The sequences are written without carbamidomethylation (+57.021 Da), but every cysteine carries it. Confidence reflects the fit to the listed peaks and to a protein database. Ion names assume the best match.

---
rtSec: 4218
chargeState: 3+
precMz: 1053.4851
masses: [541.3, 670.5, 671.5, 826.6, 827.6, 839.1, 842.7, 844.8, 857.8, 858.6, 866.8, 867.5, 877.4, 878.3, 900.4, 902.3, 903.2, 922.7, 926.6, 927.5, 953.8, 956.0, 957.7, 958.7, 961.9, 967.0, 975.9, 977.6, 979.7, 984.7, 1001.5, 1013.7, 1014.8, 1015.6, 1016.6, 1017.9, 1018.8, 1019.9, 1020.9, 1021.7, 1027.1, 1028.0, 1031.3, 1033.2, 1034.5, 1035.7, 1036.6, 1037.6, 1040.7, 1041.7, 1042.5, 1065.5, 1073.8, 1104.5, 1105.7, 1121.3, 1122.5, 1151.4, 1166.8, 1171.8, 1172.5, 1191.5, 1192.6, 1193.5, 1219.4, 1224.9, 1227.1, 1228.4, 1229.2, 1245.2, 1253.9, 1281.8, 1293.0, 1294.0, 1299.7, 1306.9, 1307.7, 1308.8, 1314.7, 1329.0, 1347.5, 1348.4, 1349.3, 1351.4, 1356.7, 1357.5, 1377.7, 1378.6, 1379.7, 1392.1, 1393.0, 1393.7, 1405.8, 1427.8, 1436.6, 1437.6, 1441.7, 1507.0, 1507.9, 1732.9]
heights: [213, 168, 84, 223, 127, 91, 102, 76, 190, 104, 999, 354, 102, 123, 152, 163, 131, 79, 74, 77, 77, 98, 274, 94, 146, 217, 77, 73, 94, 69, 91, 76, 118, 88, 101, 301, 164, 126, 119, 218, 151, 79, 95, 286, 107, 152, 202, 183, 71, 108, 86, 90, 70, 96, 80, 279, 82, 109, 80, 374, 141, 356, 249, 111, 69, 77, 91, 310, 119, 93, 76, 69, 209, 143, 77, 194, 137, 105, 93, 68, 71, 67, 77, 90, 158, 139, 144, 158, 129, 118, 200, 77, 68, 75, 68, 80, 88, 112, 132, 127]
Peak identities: y5 541.3, y6 670.5, y6 isotope 671.5, y8 826.6, y8 isotope 827.6, y16²⁺ 866.8, y17²⁺ 902.3, y9 957.7, y9 isotope 958.7, y27³⁺ 961.9, y18²⁺ 977.6, b18²⁺ 984.7, b9-H2O 1013.7, y10 1104.5, y10 isotope 1105.7, y21²⁺ 1121.3, y22²⁺ 1171.8, y11 1191.5, y11 isotope 1192.6, y23²⁺ 1228.4, b23²⁺ 1245.2, y24²⁺ 1293.0, b12 or y25²⁺ 1356.7, y13 1377.7, b13 1427.8
Ranking:
* FEVAQELTLSSEAPQEADSFMGVESGHIK with a sodium ion in place of a proton (+21.982 Da); the site is not settled, 0.90
Neutral mass: 3157.433 Da

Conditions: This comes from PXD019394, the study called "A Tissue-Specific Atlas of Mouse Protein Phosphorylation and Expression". Species: Mus musculus. Conditions of this sample: run type: fraction series; material: brain; extract: whole proteome, in-gel tryptic digest; fraction: 2. The proteins were cleaved with trypsin. Fragment spectra were generated by CID and measured on LTQ Orbitrap. Fragment tolerance: 0.5 m/z.